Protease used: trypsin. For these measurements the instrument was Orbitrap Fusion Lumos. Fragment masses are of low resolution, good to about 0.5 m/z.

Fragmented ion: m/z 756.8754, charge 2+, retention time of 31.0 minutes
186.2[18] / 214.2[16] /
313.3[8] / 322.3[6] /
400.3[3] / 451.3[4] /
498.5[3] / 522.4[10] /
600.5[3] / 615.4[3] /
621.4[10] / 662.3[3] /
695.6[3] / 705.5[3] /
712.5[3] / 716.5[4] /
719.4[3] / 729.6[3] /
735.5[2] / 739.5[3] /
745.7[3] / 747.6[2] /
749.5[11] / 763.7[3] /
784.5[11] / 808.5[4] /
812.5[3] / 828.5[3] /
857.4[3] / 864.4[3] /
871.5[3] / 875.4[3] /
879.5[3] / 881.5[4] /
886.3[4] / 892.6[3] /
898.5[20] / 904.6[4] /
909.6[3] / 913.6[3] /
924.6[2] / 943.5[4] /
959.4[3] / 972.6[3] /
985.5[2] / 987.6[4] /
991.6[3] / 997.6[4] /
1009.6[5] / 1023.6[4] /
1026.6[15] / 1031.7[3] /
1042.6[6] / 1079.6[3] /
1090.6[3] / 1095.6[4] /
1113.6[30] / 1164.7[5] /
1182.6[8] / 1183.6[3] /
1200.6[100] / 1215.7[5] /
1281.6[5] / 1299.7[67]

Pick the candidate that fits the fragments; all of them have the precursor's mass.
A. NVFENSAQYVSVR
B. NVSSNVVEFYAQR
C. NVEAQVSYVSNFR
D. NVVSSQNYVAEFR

Answer: D
Count the b and y ions that match: 4 for A, 2 for B, 3 for C and 18 for D.

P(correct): 99%
Assigned peaks: {"y2+": 322.3, "y3+": 451.3, "y4+": 522.4, "y5+": 621.4, "y6+": 784.5, "y7+": 898.5, "y8+": 1026.6, "y9+": 1113.6, "y10+": 1200.6, "y11+": 1299.7, "b2+": 214.2, "b3+": 313.3, "b4+": 400.3, "b6+": 615.4, "b7+": 729.6, "b8+": 892.6, "b9+": 991.6, "y7-NH3+": 881.5, "y8-NH3+": 1009.6, "y9-H2O+": 1095.6, "y10-H2O+": 1182.6, "y11-H2O+": 1281.6, "b7-NH3+": 712.5, "b8-NH3+": 875.4, "a2+": 186.2}